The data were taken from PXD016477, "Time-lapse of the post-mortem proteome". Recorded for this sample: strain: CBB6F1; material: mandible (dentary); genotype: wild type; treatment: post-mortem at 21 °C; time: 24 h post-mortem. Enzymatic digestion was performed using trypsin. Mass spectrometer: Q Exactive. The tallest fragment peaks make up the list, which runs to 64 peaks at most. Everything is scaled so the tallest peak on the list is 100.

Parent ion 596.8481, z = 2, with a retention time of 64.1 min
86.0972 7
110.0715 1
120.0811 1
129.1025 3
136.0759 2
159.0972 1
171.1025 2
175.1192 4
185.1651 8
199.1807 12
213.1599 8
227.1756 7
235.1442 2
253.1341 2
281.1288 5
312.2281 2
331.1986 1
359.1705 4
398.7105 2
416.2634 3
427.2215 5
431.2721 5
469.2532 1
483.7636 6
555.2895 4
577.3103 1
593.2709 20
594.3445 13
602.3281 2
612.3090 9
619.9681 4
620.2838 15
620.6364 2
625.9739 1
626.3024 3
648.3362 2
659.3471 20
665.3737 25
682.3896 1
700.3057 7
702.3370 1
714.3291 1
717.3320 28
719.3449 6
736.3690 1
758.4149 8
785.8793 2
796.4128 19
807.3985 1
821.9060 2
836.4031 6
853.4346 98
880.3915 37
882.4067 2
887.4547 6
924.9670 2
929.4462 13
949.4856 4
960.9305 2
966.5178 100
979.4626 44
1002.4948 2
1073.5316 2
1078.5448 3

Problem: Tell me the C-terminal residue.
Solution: Arginine [R].

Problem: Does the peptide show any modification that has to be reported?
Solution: No modification to report.

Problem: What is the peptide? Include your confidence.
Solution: LIIGMAYGAKR (99%)

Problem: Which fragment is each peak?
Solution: 86.0972 [imm L/I], 136.0759 [imm Y], 175.1192 [y1], 199.1807 [a2], 227.1756 [b2], 398.7105 [y7^2], 427.2215 [y8^2], 431.2721 [y4], 483.7636 [y9^2], 577.3103 [y5-17], 665.3737 [y6], 796.4128 [y7], 836.4031 [y8-17], 853.4346 [y8], 949.4856 [y9-17], 966.5178 [y9]

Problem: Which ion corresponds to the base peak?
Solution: The peak at m/z 966.5178 is assigned to y9, which represents the last 9 residues (IGMAYGAKR), charge 1+.